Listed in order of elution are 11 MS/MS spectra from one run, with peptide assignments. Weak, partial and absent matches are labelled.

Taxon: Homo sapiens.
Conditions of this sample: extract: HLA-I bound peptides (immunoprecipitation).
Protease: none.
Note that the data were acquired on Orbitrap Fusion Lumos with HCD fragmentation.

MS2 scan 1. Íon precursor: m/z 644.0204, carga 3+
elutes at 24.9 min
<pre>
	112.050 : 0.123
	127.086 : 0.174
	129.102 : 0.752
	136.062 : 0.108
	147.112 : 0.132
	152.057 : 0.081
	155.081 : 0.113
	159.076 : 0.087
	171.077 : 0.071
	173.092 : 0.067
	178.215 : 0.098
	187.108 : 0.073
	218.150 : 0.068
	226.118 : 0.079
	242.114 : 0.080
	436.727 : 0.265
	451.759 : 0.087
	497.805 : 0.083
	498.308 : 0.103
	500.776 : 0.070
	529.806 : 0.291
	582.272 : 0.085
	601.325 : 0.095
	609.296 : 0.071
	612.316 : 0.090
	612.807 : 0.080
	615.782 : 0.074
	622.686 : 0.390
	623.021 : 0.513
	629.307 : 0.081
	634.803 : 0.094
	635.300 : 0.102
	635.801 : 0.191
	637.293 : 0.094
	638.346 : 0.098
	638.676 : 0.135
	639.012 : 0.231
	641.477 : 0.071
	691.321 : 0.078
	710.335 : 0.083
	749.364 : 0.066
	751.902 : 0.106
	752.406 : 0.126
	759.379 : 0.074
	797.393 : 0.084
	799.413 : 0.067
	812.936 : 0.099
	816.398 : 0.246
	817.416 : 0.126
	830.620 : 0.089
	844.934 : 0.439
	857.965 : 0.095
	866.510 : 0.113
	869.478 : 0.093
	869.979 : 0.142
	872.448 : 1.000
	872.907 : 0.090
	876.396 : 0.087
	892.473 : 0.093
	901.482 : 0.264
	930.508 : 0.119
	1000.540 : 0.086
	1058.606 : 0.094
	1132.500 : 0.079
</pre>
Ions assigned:
930.508 y(7)
1058.606 y(8)
529.806 y(8)²⁺
844.934 y(13)²⁺
901.482 y(14)²⁺
872.448 b(7)
436.727 b(7)²⁺
1000.540 b(8)
500.776 b(8)²⁺
892.473 y(14)-H2O²⁺
638.346 prec-NH3³⁺
638.676 prec-NH3³⁺ M+1
639.012 prec-NH3³⁺ M+2
Best hit: KLTVDEWKQHIYKEI
Estimated probability: 0.75
Other contenders: something unlisted (0.25)

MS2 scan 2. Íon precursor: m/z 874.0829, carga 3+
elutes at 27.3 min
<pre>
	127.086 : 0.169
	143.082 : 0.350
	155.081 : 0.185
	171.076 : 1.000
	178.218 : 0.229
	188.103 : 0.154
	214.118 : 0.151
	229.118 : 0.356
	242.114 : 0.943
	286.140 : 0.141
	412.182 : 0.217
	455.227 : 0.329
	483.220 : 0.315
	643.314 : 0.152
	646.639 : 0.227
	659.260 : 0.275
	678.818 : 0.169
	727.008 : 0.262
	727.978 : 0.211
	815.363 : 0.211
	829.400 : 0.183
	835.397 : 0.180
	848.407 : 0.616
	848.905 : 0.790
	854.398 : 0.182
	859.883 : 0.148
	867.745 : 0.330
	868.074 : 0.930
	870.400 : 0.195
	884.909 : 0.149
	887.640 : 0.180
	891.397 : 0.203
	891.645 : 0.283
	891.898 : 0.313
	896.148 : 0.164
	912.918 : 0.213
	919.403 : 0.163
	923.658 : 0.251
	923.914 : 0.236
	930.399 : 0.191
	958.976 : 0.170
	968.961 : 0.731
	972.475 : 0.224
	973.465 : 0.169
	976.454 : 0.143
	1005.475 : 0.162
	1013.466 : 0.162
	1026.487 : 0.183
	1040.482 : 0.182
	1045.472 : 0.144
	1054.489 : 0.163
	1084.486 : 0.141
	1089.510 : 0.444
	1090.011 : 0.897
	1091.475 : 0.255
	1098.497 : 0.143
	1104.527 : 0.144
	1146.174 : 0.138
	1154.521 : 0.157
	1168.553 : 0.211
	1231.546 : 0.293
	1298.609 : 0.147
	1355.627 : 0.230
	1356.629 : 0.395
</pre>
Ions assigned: none
Best hit: none found

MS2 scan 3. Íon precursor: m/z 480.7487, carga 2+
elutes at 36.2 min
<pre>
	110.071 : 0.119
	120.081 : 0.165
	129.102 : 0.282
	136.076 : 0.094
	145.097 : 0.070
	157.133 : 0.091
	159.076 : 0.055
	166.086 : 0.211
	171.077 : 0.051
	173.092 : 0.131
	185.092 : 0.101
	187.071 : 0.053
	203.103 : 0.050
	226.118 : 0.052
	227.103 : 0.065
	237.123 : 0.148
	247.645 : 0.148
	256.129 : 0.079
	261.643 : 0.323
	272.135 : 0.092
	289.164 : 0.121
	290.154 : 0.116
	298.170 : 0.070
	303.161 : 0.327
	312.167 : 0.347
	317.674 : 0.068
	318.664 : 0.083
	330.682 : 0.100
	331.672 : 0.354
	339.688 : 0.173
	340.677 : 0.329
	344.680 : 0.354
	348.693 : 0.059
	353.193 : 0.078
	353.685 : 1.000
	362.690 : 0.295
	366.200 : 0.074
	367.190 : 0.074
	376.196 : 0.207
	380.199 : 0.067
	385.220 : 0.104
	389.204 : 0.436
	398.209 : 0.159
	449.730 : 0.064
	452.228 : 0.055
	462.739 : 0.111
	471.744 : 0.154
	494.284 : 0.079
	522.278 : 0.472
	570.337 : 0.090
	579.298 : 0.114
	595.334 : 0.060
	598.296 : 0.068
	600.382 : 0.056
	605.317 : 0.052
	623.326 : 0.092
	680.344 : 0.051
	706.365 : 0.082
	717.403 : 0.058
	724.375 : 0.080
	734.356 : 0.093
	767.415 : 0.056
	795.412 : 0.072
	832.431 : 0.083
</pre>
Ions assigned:
166.086 y(1)
237.123 y(2)
272.135 b(2)
385.220 b(3)
522.278 b(4)
261.643 b(4)²⁺
623.326 b(5)
312.167 b(5)²⁺
724.375 b(6)
362.690 b(6)²⁺
795.412 b(7)
398.209 b(7)²⁺
605.317 b(5)-H2O
303.161 b(5)-H2O²⁺
706.365 b(6)-H2O
353.685 b(6)-H2O²⁺
389.204 b(7)-H2O²⁺
494.284 a(4)
595.334 a(5)
767.415 a(7)
471.744 prec-H2O²⁺
145.097 TA-CO internal
173.092 TA internal
185.092 TT-H2O internal
203.103 TT internal
110.071 imm. H
120.081 imm. F
Best hit: RDLHTTAF
Estimated probability: 0.90
Mods: none
Elemental formula: C42H65N13O13
Theoretical neutral mass: 959.4825 Da
Precursor error: +0.4 ppm
Protein: General transcription factor 3C polypeptide 1 (GTF3C1, Q12789)
Location: 195-202

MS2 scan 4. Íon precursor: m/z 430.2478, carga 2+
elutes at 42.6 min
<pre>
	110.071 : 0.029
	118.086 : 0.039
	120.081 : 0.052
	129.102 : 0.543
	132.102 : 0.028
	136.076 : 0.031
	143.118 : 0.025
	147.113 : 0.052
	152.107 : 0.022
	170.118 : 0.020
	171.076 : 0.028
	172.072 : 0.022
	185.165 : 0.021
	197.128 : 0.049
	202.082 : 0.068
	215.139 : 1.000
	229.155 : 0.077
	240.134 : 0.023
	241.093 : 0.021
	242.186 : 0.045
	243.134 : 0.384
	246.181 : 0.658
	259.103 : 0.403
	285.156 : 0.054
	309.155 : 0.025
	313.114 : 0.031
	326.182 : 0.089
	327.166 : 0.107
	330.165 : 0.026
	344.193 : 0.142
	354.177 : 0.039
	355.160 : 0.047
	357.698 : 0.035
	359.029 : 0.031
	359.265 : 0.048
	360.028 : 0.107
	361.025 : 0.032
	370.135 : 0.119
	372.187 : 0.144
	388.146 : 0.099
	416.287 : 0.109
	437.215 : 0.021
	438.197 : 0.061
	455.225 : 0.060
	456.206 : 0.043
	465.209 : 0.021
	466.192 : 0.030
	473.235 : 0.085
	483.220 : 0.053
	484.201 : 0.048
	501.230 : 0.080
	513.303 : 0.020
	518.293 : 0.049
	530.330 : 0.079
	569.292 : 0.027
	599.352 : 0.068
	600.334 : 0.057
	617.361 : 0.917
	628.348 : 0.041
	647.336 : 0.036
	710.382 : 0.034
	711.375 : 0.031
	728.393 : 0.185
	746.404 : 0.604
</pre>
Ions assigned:
118.086 y(1)
246.181 y(2)
359.265 y(3)
416.287 y(4)
530.330 y(5)
617.361 y(6)
746.404 y(7)
243.134 b(2)
330.165 b(3)
501.230 b(5)
229.155 y(2)-NH3
513.303 y(5)-NH3
599.352 y(6)-H2O
600.334 y(6)-NH3
728.393 y(7)-H2O
483.220 b(5)-H2O
484.201 b(5)-NH3
215.139 a(2)
473.235 a(5)
172.072 NG internal
202.082 SN internal
241.093 SNG-H2O internal
242.186 IK internal
259.103 SNG internal
285.156 NGI internal
372.187 SNGI internal
388.146 ESNG internal
Best hit: LESNGIKV
Estimated probability: 0.99
Mods: none
Elemental formula: C37H66N10O13
Theoretical neutral mass: 858.4811 Da
Precursor error: -0.0 ppm
Protein: Carbamoyl-phosphate synthase [ammonia], mitochondrial (CPS1, P31327)
Location: 121-128

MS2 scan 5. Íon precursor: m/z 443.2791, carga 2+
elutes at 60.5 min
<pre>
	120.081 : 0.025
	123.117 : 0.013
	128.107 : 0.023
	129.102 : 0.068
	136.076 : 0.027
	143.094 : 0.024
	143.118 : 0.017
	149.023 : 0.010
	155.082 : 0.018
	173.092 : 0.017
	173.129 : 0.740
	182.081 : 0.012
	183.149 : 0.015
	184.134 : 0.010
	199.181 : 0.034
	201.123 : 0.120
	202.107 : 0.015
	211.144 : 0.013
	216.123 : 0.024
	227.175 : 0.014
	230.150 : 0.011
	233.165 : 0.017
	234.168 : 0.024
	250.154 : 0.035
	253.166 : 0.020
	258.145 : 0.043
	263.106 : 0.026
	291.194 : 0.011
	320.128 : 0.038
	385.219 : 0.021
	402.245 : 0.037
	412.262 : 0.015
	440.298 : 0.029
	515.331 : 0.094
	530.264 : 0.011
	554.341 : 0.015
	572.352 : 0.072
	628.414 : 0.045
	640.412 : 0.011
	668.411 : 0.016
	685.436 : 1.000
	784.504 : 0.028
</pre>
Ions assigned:
402.245 y(3)
515.331 y(4)
628.414 y(5)
685.436 y(6)
784.504 y(7)
201.123 b(2)
258.145 b(3)
640.412 b(6)
385.219 y(3)-NH3
668.411 y(6)-NH3
173.129 a(2)
230.150 a(3)
199.181 LI-CO internal
227.175 LI internal
440.298 GLIR internal
Best hit: TVGLIRNL
Estimated probability: 0.98
Mods: none
Elemental formula: C39H72N12O11
Theoretical neutral mass: 884.5444 Da
Precursor error: -0.8 ppm
Protein: Catenin beta-1 (CTNNB1, P35222)
Location: 510-517

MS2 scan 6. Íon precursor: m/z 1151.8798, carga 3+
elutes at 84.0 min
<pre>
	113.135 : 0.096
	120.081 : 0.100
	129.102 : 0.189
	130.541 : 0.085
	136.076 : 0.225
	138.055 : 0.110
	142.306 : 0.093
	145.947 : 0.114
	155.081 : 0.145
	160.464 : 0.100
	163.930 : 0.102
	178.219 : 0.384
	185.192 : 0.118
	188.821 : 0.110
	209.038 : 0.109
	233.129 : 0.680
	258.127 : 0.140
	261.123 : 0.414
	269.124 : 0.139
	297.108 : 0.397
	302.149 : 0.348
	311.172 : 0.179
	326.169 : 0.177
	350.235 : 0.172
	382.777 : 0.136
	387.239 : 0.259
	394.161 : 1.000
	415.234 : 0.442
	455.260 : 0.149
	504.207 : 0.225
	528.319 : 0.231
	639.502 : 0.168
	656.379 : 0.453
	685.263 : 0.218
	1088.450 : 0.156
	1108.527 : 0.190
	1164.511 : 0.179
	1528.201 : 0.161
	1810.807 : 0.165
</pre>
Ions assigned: none
Best hit: unidentified

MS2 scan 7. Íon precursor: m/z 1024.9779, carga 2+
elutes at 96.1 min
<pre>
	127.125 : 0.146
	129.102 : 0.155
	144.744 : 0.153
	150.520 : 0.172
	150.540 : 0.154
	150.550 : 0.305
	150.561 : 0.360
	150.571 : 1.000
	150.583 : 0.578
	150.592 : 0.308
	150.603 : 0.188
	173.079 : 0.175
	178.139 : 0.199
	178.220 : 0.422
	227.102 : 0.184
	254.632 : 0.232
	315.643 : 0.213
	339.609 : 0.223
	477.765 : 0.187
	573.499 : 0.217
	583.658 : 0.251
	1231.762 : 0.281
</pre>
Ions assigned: none
Best hit: unknown

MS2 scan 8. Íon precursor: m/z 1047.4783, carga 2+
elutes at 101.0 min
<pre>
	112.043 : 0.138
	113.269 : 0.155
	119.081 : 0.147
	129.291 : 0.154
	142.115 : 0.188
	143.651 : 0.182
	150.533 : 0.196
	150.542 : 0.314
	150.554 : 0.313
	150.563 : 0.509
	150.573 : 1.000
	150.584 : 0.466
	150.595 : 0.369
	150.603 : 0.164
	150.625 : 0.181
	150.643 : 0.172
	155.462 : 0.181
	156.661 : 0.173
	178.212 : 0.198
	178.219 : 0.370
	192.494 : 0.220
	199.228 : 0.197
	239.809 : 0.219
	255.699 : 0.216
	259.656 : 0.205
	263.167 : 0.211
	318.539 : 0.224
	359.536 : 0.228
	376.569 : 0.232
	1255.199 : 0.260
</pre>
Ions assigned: none
Best hit: none found

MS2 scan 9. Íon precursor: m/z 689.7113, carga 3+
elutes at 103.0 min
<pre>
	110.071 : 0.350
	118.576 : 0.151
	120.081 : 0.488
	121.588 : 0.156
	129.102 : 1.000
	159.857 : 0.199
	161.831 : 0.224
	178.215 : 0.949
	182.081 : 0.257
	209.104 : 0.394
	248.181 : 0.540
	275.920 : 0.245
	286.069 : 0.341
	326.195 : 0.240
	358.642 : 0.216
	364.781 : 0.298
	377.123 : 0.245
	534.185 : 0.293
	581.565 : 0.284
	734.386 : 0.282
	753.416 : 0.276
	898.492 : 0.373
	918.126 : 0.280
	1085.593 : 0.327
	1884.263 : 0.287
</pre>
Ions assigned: none
Best hit: no reliable match

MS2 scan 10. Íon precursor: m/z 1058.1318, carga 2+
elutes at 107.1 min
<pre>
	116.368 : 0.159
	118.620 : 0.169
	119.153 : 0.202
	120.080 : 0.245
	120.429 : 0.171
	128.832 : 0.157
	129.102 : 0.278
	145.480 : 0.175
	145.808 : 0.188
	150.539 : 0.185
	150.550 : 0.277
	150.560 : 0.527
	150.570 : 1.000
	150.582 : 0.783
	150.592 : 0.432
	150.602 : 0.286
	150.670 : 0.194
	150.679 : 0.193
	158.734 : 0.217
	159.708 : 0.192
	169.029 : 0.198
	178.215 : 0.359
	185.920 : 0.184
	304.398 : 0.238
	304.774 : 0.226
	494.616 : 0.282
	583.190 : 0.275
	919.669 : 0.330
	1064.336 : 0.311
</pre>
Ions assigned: none
Best hit: no peptide assigned

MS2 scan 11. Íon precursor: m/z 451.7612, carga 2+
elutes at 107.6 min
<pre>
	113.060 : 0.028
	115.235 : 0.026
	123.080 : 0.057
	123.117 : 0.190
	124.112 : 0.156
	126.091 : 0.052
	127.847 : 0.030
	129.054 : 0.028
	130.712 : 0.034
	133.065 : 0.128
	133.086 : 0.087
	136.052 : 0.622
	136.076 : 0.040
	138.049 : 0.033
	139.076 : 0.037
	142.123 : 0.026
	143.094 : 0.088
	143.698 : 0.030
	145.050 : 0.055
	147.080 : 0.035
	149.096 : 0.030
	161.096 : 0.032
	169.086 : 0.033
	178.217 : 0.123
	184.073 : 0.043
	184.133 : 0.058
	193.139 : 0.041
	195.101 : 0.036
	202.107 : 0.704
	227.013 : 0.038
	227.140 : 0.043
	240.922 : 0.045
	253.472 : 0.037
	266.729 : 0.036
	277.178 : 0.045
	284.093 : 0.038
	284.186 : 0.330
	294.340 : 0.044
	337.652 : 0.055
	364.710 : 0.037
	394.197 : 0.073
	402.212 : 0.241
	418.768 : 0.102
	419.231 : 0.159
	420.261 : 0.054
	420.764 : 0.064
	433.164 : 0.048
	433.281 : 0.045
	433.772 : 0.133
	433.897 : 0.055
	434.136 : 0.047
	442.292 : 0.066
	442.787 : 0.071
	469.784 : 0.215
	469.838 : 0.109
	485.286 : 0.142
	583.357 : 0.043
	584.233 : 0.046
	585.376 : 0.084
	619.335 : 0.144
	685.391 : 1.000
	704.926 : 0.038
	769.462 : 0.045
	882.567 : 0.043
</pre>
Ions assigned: none
Best hit: unidentified